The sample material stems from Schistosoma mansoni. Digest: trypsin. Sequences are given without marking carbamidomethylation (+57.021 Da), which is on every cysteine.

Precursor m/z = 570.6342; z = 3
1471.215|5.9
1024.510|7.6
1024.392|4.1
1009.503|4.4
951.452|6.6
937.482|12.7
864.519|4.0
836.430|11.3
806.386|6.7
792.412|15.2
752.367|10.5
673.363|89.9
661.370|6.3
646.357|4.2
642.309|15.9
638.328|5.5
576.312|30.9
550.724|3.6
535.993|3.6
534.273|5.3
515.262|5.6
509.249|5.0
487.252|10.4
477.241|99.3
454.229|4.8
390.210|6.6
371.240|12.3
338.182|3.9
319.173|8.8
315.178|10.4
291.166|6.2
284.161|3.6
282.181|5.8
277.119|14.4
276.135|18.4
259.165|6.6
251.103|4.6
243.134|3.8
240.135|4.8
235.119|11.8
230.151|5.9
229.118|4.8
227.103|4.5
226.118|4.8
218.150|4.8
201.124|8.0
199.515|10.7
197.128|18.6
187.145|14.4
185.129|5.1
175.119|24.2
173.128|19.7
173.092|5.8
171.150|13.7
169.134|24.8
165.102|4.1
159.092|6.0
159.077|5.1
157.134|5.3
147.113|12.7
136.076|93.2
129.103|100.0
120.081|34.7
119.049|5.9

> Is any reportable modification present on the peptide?
No modification to report.

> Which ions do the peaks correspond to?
[(120.081, "Imm-F"), (136.076, "Imm-Y"), (157.134, "internal AL-CO"), (159.077, "internal SA"), (169.134, "internal PV-CO"), (173.128, "a2"), (175.119, "y1"), (185.129, "internal AL"), (197.128, "internal PV"), (201.124, "b2"), (229.118, "internal LD"), (276.135, "internal FQ"), (282.181, "b3-H2O"), (284.161, "internal PVS"), (319.173, "y3"), (390.210, "y4"), (477.241, "y5"), (576.312, "y6"), (646.357, "b6"), (673.363, "y7"), (836.430, "y8"), (951.452, "y9")]

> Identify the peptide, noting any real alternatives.
LSVFQALDYPVSAGSR - 99%

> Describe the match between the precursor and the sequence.
The deviation from the calculated m/z of 570.6334 is +1.4 ppm.

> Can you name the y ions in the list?
y1, y3, y4, y5, y6, y7, y8 and y9.